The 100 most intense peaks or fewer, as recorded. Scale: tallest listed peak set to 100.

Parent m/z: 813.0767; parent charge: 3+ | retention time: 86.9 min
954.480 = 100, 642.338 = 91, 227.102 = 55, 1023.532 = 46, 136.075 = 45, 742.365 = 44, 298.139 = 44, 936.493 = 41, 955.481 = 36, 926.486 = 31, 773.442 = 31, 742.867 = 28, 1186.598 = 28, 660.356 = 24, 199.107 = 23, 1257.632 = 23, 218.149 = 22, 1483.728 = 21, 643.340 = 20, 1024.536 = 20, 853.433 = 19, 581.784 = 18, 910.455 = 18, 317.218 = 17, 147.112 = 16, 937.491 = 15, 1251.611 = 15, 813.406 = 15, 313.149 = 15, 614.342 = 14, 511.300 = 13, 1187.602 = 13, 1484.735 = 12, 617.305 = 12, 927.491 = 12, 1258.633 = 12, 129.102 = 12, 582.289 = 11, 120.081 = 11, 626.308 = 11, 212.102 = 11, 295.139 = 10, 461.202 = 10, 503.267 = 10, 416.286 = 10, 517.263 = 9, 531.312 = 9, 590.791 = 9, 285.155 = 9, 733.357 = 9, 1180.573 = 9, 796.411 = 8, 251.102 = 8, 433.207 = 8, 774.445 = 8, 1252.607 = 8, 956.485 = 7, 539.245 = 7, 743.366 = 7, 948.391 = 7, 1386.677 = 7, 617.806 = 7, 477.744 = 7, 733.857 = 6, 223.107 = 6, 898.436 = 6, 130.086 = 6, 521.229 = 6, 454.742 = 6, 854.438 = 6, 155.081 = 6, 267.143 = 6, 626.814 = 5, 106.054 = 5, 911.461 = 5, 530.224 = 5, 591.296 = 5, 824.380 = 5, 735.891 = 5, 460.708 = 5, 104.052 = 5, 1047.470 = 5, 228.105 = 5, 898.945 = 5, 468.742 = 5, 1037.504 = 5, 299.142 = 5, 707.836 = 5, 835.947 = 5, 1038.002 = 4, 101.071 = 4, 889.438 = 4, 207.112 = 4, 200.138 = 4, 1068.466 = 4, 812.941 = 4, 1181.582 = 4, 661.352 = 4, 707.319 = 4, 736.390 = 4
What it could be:
#1 RGPSLMPGGTPEAYSYIEDVVAK 0.99
PTMs: none
Chemical formula: C108H169N27O35S
Backbone bonds with an ion: 17 of 22
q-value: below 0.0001
Protein match: 6-phosphogluconate dehydrogenase, decarboxylating (Mp_6g16320, A0AAF6BSN3)
Species: Marchantia polymorpha
Marked peaks:
104.052 → imm. M
129.102 → y1-H2O
130.086 → y1-NH3
136.075 → imm. Y
147.112 → y1
155.081 → int(GP)
199.107 → int(TP)
200.138 → y2-H2O
212.102 → int(PGG)
218.149 → y2
223.107 → int(YS-CO)
227.102 → int(PE)
228.105 → int(PE) M+1
251.102 → int(YS)
298.139 → int(PEA)
299.142 → int(PEA) M+1
313.149 → int(PGGT)
317.218 → y3
416.286 → y4
461.202 → int(PEAY)
468.742 → b10-H2O^2+
477.744 → b10^2+
503.267 → y9-H2O^2+
511.300 → b5
517.263 → b11-H2O^2+
531.312 → y5
539.245 → int(PGGTPE)
581.784 → b12-H2O^2+
582.289 → b12-H2O^2+ M+1
590.791 → b12^2+
591.296 → b12^2+ M+1
614.342 → a6
617.305 → b13-H2O^2+
617.806 → b13-H2O^2+ M+1
626.308 → b13^2+
626.814 → b13^2+ M+1
642.338 → b6
643.340 → b6 M+1
660.356 → y6
707.836 → b14^2+
733.357 → y13-H2O^2+
733.857 → y13-H2O^2+ M+1
742.365 → y13^2+
742.867 → y13^2+ M+1
743.366 → y13^2+ M+2
773.442 → y7
774.445 → y7 M+1
796.411 → b8
824.380 → b16-NH3^2+
853.433 → b9
854.438 → b9 M+1
889.438 → b17^2+
898.436 → y17^2+
898.945 → y17^2+ M+1
926.486 → a10
927.491 → a10 M+1
936.493 → y8
937.491 → y8 M+1
954.480 → b10
955.481 → b10 M+1
956.485 → b10 M+2
1023.532 → y9
1024.536 → y9 M+1
1180.573 → b12
1181.582 → b12 M+1
1186.598 → y10
1187.602 → y10 M+1
1251.611 → b13
1252.607 → b13 M+1
1257.632 → y11
1258.633 → y11 M+1
1386.677 → y12
1483.728 → y13
1484.735 → y13 M+1

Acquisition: Derived from Marchantia polymorpha. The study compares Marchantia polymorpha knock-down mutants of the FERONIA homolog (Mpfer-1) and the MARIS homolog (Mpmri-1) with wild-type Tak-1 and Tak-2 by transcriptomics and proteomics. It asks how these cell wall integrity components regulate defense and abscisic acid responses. Sample conditions: run type: fraction series; material: thallus with rhizoids; pooled conditions: Tak-1, Tak-2, Mpfer-1, Mpmri-1; extract: strong cation exchange fractionation; fraction: SCX fraction 8. Protease: trypsin. Measured on Q Exactive Plus (HCD).